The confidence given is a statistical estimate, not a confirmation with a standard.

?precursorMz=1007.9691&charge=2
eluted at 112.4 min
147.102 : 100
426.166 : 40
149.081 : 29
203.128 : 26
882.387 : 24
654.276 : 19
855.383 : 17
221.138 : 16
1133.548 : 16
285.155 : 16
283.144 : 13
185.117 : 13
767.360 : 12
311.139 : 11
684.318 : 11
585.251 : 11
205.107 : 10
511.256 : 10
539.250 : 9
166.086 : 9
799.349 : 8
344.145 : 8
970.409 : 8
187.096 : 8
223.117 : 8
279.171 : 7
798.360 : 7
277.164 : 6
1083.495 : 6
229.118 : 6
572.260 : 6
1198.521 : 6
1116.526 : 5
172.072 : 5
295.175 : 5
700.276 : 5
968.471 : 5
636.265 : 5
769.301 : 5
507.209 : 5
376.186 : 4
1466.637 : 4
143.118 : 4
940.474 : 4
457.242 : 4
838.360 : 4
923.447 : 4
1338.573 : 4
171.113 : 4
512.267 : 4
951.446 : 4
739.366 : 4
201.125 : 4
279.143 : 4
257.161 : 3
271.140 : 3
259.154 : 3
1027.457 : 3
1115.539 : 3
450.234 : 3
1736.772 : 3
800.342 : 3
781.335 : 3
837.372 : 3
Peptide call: FYDIDLDPETEQVNGLF
Estimated confidence: 99%
Lower-ranked matches: nothing close
Modifications: none | Matched intensity: 41% | Backbone bonds with an ion: 11 of 16 | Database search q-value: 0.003 | Source protein: C-1-tetrahydrofolate synthase, cytoplasmic (MTHFD1, P11586) | Residues: 919-935 | Taxon: Homo sapiens | Order not shown by the fragments: F1-Y2, P8-E11, N14-G15
Marked peaks: y1 166.086 | y2 279.171 | y4 450.234 | y10 1133.548 | b2 311.139 | b3 426.166 | b4 539.250 | b5 654.276 | b6 767.360 | b7 882.387 | b11 1338.573 | b12 1466.637 | b15 1736.772 | y10-18 1115.539 | y10-17 1116.526 | b5-18 636.265 | a2 283.144 | a4 511.256 | a6 739.366 | internal VNG 271.140 | internal NGL 285.155 | internal DID 344.145 | internal YDID 507.209 | internal PETEQ 585.251 | internal PETEQV 684.318

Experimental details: The sample derives from Homo sapiens. Sample details: strain: HMy2.C1R transfected with HLA-B*40:02; material: B lymphoblastoid cells; extract: HLA class I-bound peptides (W6/32 immunoaffinity, acid elution). The peptides were analyzed without enzymatic digestion. MS/MS on Q Exactive, fragmentation by HCD.